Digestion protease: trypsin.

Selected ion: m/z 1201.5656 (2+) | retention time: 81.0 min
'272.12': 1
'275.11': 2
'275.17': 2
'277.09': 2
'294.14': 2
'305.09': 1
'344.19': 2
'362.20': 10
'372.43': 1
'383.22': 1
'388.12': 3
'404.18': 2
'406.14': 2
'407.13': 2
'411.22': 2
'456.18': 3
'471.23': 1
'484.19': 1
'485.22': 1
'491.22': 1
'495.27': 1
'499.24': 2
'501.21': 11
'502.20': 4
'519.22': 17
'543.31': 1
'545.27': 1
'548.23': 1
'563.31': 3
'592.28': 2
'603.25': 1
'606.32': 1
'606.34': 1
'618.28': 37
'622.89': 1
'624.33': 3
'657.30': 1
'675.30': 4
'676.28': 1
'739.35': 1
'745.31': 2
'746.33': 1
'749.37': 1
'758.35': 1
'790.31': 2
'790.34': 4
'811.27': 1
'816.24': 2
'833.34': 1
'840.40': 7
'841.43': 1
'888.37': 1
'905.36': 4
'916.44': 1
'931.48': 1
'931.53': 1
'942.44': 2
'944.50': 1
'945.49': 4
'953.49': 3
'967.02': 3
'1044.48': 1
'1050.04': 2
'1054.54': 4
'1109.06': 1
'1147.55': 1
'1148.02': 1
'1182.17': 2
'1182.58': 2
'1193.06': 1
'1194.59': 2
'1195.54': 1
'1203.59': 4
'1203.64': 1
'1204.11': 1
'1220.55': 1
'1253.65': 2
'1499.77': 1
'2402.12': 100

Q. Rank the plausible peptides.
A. [+57.0215]-SC[+57.0215]TIVGDDPFAQTITDYVSAGK
ID confidence: 0.90
Could also be: none

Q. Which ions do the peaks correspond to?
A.
y3: 275.17
a2: 277.09
b2: 305.09
y4-H2O: 344.19
y4: 362.20
b3: 406.14
a4: 491.22
b4-H2O: 501.21
b4: 519.22
y6-H2O: 606.32
b5: 618.28
y6: 624.33
b6-H2O: 657.30
b6: 675.30
y7: 739.35
y14(2+): 749.37
b7: 790.34
y8: 840.40
b8: 905.36
y18(2+): 942.44
y9: 953.49
y10: 1054.54
y11: 1182.58
precursor-NH3(2+): 1193.06
y12: 1253.65